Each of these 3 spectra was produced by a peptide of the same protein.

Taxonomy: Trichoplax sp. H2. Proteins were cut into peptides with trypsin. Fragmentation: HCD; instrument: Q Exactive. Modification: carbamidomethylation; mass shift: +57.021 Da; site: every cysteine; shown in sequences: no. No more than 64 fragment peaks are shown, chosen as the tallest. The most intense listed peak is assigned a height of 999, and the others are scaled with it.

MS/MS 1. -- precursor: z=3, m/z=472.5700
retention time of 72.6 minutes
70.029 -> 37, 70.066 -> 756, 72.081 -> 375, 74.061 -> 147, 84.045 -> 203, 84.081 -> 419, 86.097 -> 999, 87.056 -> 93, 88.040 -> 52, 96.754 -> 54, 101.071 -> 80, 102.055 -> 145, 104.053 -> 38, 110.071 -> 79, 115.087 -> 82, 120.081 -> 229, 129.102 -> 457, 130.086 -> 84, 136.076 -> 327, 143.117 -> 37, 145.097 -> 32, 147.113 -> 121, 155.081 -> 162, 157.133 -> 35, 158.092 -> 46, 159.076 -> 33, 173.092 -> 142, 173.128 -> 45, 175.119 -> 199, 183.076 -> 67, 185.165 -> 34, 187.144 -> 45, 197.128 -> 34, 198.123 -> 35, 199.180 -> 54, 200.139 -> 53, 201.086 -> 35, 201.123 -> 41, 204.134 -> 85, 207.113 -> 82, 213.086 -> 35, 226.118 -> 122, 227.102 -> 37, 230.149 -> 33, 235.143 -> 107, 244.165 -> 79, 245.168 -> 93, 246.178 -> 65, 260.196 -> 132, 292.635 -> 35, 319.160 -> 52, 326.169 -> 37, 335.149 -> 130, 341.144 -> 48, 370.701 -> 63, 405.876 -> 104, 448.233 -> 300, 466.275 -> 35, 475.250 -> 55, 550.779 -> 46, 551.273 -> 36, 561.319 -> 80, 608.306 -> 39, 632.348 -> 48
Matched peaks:
ion	m/z
y1+	175.119
y2+	335.149
y3+	448.233
y4+	561.319
y5+	632.348
y10++	608.306
y10+++	405.876
b2+	201.086
y1-NH3+	158.092
y9-H2O++	550.779
y9-NH3++	551.273
b2-H2O+	183.076
a1+	102.055
a2+	173.092
internal PQD	341.144
Imm-P	70.066
Imm-E-H2O	84.045
Imm-K-NH3	84.081
Imm-L/I	86.097
Imm-D	88.040
Imm-Q	101.071
Possible peptides:
- EAPQDKDALLCR: 99%

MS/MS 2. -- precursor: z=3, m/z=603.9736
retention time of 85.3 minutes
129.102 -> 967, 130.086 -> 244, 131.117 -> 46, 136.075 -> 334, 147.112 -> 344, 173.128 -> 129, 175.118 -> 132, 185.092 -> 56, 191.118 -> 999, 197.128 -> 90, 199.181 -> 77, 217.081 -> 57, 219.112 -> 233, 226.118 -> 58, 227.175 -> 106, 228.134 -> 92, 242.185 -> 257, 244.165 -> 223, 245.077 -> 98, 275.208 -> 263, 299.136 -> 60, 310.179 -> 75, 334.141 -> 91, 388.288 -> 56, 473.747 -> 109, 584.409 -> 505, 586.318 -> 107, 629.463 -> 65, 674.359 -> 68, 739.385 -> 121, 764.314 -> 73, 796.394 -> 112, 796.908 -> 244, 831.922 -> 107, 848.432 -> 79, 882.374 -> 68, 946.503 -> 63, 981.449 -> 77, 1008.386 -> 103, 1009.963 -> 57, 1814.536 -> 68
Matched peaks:
ion	m/z
y1+	147.112
y2+	275.208
y3+	388.288
y5+	584.409
y12++	674.359
y14++	796.394
y15++	831.922
b2+	219.112
b3+	334.141
y1-H2O+	129.102
y1-NH3+	130.086
a2+	191.118
internal PV	197.128
internal DE-CO	217.081
internal IK	242.185
internal DE	245.077
Imm-Y	136.075
Possible peptides:
- FADEGDYNKADPVIKK: 99%

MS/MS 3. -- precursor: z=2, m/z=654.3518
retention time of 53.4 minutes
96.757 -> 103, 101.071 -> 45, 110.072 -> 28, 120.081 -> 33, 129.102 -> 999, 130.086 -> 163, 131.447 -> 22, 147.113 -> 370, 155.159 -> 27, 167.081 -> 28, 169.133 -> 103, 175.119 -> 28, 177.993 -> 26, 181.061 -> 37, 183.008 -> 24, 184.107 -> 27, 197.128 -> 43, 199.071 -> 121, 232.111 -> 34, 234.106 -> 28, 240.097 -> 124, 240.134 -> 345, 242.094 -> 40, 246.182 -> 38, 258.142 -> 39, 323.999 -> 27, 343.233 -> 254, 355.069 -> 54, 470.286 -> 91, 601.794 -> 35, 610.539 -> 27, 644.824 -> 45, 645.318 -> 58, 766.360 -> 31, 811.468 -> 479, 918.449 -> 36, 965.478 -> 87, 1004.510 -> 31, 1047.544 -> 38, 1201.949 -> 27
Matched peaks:
ion	m/z
y1+	147.113
y2+	246.182
y3+	343.233
y8+	811.468
y9++	470.286
b2+	240.097
b9+	965.478
y1-H2O+	129.102
y1-NH3+	130.086
Imm-Q	101.071
Possible peptides:
- [-17.0265]-QQEKPTAAQPVK: 99%

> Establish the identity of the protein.
Signal recognition particle subunit SRP72 (TRIADDRAFT_58632, B3S385, Trichoplax adhaerens).

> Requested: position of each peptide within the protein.
FADEGDYNKADPVIKK (21-36), EAPQDKDALLCR (40-51), QQEKPTAAQPVK (579-590).

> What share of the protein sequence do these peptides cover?
40 of 605 residues (7%).